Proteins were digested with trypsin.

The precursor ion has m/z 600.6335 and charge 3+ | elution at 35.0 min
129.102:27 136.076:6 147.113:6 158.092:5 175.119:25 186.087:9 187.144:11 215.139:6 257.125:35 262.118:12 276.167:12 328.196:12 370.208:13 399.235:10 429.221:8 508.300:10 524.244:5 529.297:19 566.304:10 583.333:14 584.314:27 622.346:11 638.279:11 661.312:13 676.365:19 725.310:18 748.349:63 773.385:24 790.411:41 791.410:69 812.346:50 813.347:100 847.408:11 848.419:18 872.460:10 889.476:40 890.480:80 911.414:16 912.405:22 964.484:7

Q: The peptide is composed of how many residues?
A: The peptide is 16 residues long.

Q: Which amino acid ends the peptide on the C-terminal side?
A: Lysine (K).

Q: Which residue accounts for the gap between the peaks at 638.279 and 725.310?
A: The interval measures 87.031 and matches serine (S), residue mass 87.032.

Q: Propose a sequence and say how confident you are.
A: KTGLEFNVVSSNTM(+15.99)EK (0.99)

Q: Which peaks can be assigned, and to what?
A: 129.102 (y1-H2O) | 147.113 (y1) | 529.297 (b5) | 638.279 (y5) | 661.312 (y6-CH4SO) | 676.365 (b6) | 725.310 (y6) | 748.349 (y7-CH4SO) | 773.385 (b7-NH3) | 790.411 (b7) | 812.346 (y7) | 847.408 (y8-CH4SO) | 889.476 (b8) | 911.414 (y8)

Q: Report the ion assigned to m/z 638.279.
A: mz=638.279; ion=y5; description=the last 5 residues (NTMEK), charge 1+

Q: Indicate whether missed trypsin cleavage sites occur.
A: No cut occurred after K1, so the count is 1.

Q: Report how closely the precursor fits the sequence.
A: Taking 600.6330 as the calculated m/z, the error equals +0.9 ppm.